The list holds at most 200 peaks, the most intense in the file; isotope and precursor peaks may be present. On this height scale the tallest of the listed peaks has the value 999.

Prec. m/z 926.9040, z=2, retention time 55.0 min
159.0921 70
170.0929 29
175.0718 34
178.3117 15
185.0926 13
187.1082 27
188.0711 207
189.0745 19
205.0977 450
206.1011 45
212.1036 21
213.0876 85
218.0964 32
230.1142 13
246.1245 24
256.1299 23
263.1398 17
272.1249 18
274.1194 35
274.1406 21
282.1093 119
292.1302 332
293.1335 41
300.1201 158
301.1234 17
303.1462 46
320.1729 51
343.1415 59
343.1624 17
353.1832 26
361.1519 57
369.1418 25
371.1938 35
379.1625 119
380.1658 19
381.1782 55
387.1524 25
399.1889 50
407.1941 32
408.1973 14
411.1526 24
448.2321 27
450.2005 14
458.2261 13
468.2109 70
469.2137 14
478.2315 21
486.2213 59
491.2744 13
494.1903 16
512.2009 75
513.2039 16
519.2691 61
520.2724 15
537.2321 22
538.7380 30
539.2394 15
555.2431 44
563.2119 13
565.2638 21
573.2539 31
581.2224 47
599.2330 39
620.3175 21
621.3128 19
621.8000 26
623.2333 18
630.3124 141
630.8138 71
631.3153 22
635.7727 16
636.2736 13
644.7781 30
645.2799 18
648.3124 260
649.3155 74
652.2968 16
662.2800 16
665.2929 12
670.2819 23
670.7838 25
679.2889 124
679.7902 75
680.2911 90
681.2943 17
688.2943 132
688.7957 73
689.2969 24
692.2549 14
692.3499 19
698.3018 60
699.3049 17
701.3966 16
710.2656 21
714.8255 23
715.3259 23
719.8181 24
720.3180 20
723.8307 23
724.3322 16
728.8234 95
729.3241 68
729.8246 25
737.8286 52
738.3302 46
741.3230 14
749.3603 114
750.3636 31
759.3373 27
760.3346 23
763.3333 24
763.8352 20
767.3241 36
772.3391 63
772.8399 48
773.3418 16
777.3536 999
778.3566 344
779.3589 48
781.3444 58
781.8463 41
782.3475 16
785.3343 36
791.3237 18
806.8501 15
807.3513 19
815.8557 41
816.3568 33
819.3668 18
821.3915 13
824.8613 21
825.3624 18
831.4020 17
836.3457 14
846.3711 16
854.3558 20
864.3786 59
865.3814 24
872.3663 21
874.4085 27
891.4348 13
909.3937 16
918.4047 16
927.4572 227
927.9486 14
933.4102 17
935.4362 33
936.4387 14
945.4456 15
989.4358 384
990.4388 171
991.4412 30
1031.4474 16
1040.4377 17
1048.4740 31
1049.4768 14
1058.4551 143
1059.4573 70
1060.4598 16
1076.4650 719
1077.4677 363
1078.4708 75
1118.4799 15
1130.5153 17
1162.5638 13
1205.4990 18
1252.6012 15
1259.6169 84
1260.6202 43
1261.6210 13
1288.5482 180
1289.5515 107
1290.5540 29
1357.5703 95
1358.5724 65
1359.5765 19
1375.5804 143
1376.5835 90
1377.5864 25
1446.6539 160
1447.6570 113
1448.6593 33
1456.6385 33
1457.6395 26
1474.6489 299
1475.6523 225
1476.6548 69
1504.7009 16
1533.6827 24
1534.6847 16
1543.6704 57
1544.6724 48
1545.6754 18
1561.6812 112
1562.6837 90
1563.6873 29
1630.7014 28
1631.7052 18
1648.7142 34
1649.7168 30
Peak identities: 159.0921: Imm-W | 175.0718: SS internal | 185.0926: SP internal | 187.1082: SV internal | 205.0977: y1 | 206.1011: y1 13C | 213.0876: PD internal | 256.1299: SVS-H2O internal | 274.1194: y2-H2O | 274.1406: SVS internal | 282.1093: PDS-H2O internal | 292.1302: y2 | 293.1335: y2 13C | 300.1201: PDS internal | 301.1234: PDS internal 13C | 303.1462: b2-NH3 | 320.1729: b2 | 361.1519: y3-H2O | 379.1625: y3 | 380.1658: y3 13C | 387.1524: SPDS internal | 399.1889: PDSV internal | 448.2321: b3 | 478.2315: y4 | 486.2213: b8-H2O++ | 491.2744: a4 | 512.2009: PDSPD internal | 513.2039: PDSPD internal 13C | 519.2691: b4 | 520.2724: b4 13C | 538.7380: b9++ | 539.2394: b9++ 13C | 565.2638: y5 | 573.2539: PDSVSS internal | 599.2330: PDSPDS internal | 620.3175: a5 | 635.7727: b11-H2O++ | 636.2736: b11-H2O++ 13C | 644.7781: b11++ | 645.2799: b11++ 13C | 648.3124: b5 | 649.3155: b5 13C | 662.2800: y6-H2O | 679.2889: b12-H2O++ | 679.7902: b12-H2O++ 13C | 680.2911: b12-H2O++ 13C2 | 688.2943: b12++ | 688.7957: b12++ 13C | 689.2969: b12++ 13C2 | 728.8234: b13-H2O++ | 729.3241: b13-H2O++ 13C | 729.8246: b13-H2O++ 13C2 | 737.8286: b13++ | 738.3302: b13++ 13C | 749.3603: a6 | 750.3636: a6 13C | 759.3373: b6-H2O | 760.3346: b6-H2O 13C | 772.3391: b14-H2O++ | 772.8399: b14-H2O++ 13C | 773.3418: b14-H2O++ 13C2 | 777.3536: b6 | 778.3566: b6 13C | 779.3589: b6 13C2 | 781.3444: b14++ | 781.8463: b14++ 13C | 782.3475: b14++ 13C2 | 815.8557: b15-H2O++ | 816.3568: b15-H2O++ 13C | 824.8613: b15++ | 825.3624: b15++ 13C | 846.3711: y8-H2O | 864.3786: y8 | 865.3814: y8 13C | 874.4085: b7 | 989.4358: b8 | 990.4388: b8 13C | 991.4412: b8 13C2 | 1048.4740: a9 | 1049.4768: a9 13C | 1058.4551: b9-H2O | 1059.4573: b9-H2O 13C | 1060.4598: b9-H2O 13C2 | 1076.4650: b9 | 1077.4677: b9 13C | 1078.4708: b9 13C2 | 1205.4990: y11 | 1288.5482: b11 | 1289.5515: b11 13C | 1290.5540: b11 13C2 | 1357.5703: b12-H2O | 1358.5724: b12-H2O 13C | 1359.5765: b12-H2O 13C2 | 1375.5804: b12 | 1376.5835: b12 13C | 1377.5864: b12 13C2 | 1446.6539: a13 | 1447.6570: a13 13C | 1448.6593: a13 13C2 | 1456.6385: b13-H2O | 1457.6395: b13-H2O 13C | 1474.6489: b13 | 1475.6523: b13 13C | 1476.6548: b13 13C2 | 1533.6827: a14 | 1534.6847: a14 13C | 1543.6704: b14-H2O | 1544.6724: b14-H2O 13C | 1545.6754: b14-H2O 13C2 | 1561.6812: b14 | 1562.6837: b14 13C | 1563.6873: b14 13C2 | 1630.7014: b15-H2O | 1631.7052: b15-H2O 13C | 1648.7142: b15 | 1649.7168: b15 13C
Leading candidate: YRQAEEPDSPDSVSSW
Certainty: 99%
Modifications: none
Error: +1.2 ppm
Bonds covered: 13 of 15
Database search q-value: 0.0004
Source protein: Ephrin type-B receptor 6 (EPHB6, O15197)
Protein's organism: Homo sapiens
Residues whose order the peaks leave open: Y1-R2, P10-D11

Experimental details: In terms of species, the sample is from Homo sapiens. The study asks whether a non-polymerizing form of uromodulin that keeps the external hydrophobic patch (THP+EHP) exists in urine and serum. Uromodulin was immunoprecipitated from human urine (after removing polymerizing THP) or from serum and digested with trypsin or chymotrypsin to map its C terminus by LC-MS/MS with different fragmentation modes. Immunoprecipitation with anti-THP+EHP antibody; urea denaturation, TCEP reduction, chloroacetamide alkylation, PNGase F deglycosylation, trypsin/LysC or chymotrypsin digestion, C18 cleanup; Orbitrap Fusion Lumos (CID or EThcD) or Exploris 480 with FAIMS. The sample: method: Orbitrap Fusion Lumos, chymotrypsin digest, EThcD. Enzymatic digestion was performed using chymotrypsin. The method of fragmentation was HCD.